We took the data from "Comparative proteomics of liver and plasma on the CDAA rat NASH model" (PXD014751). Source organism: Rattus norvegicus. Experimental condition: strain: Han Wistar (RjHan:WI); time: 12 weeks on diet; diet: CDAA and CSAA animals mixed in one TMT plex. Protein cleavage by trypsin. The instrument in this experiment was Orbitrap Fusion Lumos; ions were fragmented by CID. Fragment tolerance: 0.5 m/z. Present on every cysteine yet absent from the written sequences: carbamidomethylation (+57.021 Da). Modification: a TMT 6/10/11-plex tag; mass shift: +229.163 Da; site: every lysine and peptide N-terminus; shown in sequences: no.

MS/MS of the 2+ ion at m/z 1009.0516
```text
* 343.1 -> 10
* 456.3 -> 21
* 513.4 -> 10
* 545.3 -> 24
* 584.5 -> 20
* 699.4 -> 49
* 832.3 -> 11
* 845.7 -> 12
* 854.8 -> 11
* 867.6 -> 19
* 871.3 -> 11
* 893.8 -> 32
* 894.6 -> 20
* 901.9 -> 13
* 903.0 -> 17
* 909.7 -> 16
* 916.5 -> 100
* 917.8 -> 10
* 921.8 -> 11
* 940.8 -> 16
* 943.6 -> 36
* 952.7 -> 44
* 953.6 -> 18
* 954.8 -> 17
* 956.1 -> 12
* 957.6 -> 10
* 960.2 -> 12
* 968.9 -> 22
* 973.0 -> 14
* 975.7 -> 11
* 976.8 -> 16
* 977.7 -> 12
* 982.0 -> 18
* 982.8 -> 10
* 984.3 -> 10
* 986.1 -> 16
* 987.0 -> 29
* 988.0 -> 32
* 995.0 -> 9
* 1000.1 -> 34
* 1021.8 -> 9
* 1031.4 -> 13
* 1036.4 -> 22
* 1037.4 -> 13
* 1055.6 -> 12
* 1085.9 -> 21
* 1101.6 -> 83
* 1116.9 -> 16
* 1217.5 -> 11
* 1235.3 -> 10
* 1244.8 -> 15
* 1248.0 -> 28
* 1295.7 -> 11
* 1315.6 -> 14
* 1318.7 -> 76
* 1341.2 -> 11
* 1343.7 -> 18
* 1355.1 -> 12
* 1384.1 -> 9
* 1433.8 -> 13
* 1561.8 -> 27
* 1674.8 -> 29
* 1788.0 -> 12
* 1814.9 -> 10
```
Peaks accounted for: 545.3 -> y5, 916.5 -> y8, 1031.4 -> y9, 1217.5 -> y11, 1318.7 -> y12, 1433.8 -> y13, 1561.8 -> y15, 1674.8 -> y16, 343.1 -> b1, 456.3 -> b2, 513.4 -> b3, 584.5 -> b4, 699.4 -> b5, 1101.6 -> b9, 1343.7 -> b11, 893.8 -> b15++, 943.6 -> b16++, 1000.1 -> prec-H2O++
Ranked matches:
1) ILGADTSVDLEETGRVL | 0.99
PTMs: only the fixed ones; Monoisotopic mass: 2016.0942 Da; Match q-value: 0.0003; Peptide ends: one end was not made by the enzyme; Order taken from the database: S7-V8, L10-E11, T13-R15